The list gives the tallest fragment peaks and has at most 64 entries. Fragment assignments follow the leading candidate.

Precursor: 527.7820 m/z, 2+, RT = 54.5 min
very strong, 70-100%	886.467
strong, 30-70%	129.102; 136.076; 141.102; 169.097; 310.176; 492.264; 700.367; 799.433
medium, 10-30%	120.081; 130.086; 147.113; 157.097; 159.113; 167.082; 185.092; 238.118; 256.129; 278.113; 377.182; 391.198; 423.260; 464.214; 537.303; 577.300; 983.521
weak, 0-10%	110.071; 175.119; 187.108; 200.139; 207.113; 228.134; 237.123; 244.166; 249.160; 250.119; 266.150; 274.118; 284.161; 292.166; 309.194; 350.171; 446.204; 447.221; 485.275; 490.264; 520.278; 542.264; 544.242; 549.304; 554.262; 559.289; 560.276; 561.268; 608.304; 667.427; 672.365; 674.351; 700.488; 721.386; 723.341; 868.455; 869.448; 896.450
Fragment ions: y1 147.113; y2 310.176; y3 423.260; y4 537.303; y5 700.367; y6 799.433; y7 886.467; y8 983.521; y8²⁺ 492.264; b2 169.097; b3 256.129; y1-H2O 129.102; y1-NH3 130.086; y2-H2O 292.166; y4-NH3 520.278; y7-H2O 868.455; y7-NH3 869.448; b3-H2O 238.118; a2 141.102; a3 228.134; internal PS-CO 157.097; internal SV-CO 159.113; internal PS-H2O 167.082; internal PS 185.092; internal SV 187.108; internal YN-CO 250.119; internal PSV-H2O 266.150; internal YN 278.113; internal PSV 284.161; internal SVY 350.171; internal VYN 377.182; internal YNL 391.198; internal PSVY 447.221; internal SVYN 464.214; internal VYNL 490.264; internal YNLY 554.262; internal PSVYN 561.268; internal PSVYNL 674.351; Y immonium 136.076
Top candidate: APSVYNLYK
Probability: 99%
Could also be: none
PTMs: none
Monoisotopic mass: 1053.5495 Da
Error: -0.0 ppm
Matched intensity: 87%
Bond coverage: 8 of 8
Protein match: Cupin type-1 domain-containing protein (LOC101257482, A0A3Q7H0U9)
Taxon: Solanum lycopersicum
Order taken from the database: none

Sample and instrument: Derived from Solanum lycopersicum. The sample: strain: Micro-Tom; material: stamens from 10 mm floral buds. The proteins were cleaved with trypsin. Source instrument: Q Exactive.